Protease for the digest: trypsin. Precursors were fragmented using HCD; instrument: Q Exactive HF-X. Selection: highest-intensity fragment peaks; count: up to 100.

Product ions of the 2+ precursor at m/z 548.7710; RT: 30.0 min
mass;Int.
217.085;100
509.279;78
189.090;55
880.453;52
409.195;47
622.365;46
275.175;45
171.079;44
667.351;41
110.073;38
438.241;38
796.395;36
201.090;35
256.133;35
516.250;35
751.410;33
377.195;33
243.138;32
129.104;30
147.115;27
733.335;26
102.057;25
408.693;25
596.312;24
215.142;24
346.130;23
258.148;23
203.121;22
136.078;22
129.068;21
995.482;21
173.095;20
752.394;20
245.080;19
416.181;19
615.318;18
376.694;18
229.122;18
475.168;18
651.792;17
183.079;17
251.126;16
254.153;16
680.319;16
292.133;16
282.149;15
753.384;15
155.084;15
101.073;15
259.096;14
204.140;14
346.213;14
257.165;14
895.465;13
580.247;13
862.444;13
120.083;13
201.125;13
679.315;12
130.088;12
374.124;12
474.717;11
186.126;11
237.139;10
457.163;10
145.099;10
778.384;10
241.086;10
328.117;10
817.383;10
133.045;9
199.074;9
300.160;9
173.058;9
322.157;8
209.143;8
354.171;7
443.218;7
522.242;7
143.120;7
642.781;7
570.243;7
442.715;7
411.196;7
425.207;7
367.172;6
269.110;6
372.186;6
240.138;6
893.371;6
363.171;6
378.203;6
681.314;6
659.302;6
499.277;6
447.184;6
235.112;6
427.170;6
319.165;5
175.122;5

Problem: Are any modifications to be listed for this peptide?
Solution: Negative.

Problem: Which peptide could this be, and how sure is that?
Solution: TDEEIAYQK, firm, 99%

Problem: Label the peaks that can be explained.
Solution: y1 147.115 | y2 275.175 | y3 438.241 | y4 509.279 | y5 622.365 | y6 751.410 | y7 880.453 | y8 995.482 | b2 217.085 | b3 346.130 | b6 659.302 | y1-H2O 129.104 | y1-NH3 130.088 | y2-H2O 257.165 | y2-NH3 258.148 | y7-H2O 862.444 | b2-H2O 199.074 | b3-H2O 328.117 | b4-H2O 457.163 | b5-H2O 570.243 | a2 189.090 | internal AYQ 363.171 | internal DEE 374.124 | internal EEIA 443.218 | immonium Q 101.073 | immonium E 102.057 | immonium Y 136.078
Probably mixed in: EAVEASYAAGK (2+, m/z 548.28): b2 201.090 | b3 300.160 | y4 346.213 | y6 596.312 | y7 667.351 | y8 796.395 | y9 895.465